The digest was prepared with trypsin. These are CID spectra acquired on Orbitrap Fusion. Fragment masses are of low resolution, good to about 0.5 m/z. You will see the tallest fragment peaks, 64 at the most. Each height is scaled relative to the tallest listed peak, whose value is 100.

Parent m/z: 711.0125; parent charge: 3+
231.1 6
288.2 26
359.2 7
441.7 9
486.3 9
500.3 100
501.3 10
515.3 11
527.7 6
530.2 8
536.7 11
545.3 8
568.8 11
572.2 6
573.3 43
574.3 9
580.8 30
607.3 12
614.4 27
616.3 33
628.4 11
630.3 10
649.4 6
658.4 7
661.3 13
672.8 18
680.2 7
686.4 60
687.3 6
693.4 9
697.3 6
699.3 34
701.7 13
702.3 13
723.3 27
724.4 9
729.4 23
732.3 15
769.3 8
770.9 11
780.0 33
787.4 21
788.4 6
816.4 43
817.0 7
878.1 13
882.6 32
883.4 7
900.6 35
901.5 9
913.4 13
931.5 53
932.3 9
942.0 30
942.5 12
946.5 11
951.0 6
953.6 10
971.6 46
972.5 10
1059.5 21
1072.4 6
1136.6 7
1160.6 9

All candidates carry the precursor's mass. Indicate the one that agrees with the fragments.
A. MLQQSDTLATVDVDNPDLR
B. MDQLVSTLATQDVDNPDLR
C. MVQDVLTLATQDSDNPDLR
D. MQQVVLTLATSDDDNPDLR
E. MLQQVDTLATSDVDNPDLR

C; MVQDVLTLATQDSDNPDLR. Ion matches (b and y): 7 for A, 6 for B, 23 for C, 7 for D and 8 for E.

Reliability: high, 99%
Fragment matches:
288.2,y2
500.3,y4
614.4,y5
729.4,y6
816.4,y7
931.5,y8
1059.5,y9
530.2,y9²⁺
1160.6,y10
580.8,y10²⁺
616.3,y11²⁺
672.8,y12²⁺
723.3,y13²⁺
780.0,y14²⁺
951.0,y17²⁺
231.1,b2
359.2,b3
573.3,b5
686.4,b6
787.4,b7
900.6,b8
971.6,b9
486.3,b9²⁺
536.7,b10²⁺
701.7,b13²⁺
607.3,y11-H2O²⁺
770.9,y14-H2O²⁺
878.1,y16-H2O²⁺
942.0,y17-H2O²⁺
882.6,b8-H2O
953.6,b9-H2O
527.7,b10-H2O²⁺
649.4,b12-H2O²⁺
545.3,a5
913.4,y8-H2O or b17-H2O²⁺
501.3,y4+i
574.3,b5+i
687.3,b6+i
788.4,b7+i
901.5,b8+i
932.3,y8+i
972.5,b9+i